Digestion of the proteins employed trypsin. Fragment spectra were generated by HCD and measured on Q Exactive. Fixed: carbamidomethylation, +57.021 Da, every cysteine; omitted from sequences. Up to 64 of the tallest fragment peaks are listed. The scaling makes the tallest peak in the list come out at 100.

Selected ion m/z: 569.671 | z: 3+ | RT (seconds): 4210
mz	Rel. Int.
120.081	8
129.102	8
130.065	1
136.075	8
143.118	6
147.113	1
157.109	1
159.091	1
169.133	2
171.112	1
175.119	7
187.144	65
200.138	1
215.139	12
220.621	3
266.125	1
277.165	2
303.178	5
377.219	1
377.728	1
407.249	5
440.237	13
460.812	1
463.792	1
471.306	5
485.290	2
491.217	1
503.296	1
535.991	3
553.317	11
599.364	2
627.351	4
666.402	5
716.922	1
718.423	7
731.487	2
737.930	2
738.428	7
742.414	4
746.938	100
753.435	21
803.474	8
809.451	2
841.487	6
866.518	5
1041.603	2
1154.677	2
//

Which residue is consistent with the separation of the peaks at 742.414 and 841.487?
Measured gap 99.073 versus residue mass 99.068: a match to valine (V).

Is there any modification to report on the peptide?
No reportable modification.

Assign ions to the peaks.
* 175.12 = y1 +R
* 303.18 = y2 +Q
* 440.24 = y3 +H
* 220.62 = y3++
* 553.32 = y4 +L
* 277.17 = y4++
* 666.40 = y5 +L
* 753.44 = y6 +S
* 377.22 = y6++
* 866.52 = y7 +L
* 718.42 = y12++
* 746.94 = y13++ +G
* 803.47 = y14++ +L
* 535.99 = y14+++
* 215.14 = b2 +TL
* 742.41 = b7
* 841.49 = b8 +V
* 1041.60 = b10 +LS
* 1154.68 = b11 +L
* 157.11 = y1-H2O
* 737.93 = y13-H2O++
* 738.43 = y13-NH3++
* 187.14 = a2
* 143.12 = int LG-CO
* 171.11 = int LG
* 266.13 = int HQ

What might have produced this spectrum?
TLGSLRNVLSLLHQR (near certain)